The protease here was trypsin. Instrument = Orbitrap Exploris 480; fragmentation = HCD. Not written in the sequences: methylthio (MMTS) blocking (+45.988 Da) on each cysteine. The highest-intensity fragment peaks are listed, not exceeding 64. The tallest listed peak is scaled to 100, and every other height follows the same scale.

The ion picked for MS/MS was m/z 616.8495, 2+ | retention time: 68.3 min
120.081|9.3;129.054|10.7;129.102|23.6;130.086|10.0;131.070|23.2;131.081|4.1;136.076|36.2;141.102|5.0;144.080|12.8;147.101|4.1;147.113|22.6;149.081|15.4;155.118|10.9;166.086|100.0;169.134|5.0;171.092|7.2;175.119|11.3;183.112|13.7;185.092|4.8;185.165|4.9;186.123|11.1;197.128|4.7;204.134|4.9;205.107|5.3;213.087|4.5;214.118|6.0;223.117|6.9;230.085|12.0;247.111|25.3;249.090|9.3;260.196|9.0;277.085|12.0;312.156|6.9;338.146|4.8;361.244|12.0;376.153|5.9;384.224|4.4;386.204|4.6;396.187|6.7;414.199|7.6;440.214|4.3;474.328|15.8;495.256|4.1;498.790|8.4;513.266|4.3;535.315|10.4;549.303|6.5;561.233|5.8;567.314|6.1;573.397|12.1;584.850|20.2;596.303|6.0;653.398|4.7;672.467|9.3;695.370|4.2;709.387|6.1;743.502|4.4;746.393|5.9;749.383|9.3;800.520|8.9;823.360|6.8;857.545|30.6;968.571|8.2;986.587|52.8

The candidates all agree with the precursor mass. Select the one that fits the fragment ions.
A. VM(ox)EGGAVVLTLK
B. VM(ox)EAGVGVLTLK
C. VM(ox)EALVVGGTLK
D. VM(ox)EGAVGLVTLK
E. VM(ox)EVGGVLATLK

Choose A, VM(ox)EGGAVVLTLK. Matched fragment ions of the b and y series: 14 for A, 10 for B, 8 for C, 10 for D and 8 for E.

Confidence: very strong, 99%
Matched peaks: 129.10 y(1)-H2O, 130.09 y(1)-NH3, 147.11 y(1), 183.11 b(2)-CH4SO, 247.11 b(2), 260.20 y(2), 312.16 b(3)-CH4SO, 361.24 y(3), 376.15 b(3), 474.33 y(4), 535.32 y(11)-CH4SO++, 561.23 b(6), 567.31 y(11)++, 573.40 y(5), 584.85 precursor-CH4SO++, 596.30 b(7)-CH4SO, 672.47 y(6), 695.37 b(8)-CH4SO, 743.50 y(7), 800.52 y(8), 857.55 y(9), 968.57 y(10)-H2O, 986.59 y(10)